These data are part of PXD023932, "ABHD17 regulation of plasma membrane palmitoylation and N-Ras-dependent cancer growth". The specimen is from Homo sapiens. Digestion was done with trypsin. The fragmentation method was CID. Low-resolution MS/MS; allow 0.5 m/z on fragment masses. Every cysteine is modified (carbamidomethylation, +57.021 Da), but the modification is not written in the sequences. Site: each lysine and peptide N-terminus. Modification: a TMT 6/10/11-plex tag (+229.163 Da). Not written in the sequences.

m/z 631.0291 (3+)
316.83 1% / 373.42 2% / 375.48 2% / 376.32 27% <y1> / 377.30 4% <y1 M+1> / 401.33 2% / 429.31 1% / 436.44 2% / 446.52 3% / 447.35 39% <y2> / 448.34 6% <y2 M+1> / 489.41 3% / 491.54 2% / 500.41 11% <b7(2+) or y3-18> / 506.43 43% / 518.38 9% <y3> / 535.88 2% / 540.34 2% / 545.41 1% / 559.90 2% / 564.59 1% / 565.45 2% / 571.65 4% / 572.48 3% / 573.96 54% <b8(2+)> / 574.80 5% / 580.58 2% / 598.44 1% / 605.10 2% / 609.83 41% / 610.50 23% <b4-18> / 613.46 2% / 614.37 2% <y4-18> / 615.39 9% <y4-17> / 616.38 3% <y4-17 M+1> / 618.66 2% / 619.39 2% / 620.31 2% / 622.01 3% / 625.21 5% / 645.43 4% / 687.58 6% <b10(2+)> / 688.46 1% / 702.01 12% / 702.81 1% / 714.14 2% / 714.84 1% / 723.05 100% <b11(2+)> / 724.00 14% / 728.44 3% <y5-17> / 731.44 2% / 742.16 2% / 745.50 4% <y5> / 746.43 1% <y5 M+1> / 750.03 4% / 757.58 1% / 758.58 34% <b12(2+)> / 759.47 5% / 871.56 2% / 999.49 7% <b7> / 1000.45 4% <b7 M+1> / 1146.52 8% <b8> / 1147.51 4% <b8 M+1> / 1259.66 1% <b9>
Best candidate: VLEGNEQFINAAK, 0.99
PTMs: only the fixed ones; Molecular formula: C79[13C]8H141N19[15N]2O25; Precursor mass error: +2.0 ppm; Intensity explained: 64%; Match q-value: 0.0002; Neutral mass: 1890.065 Da; Stretches of unproven order: V1-Q7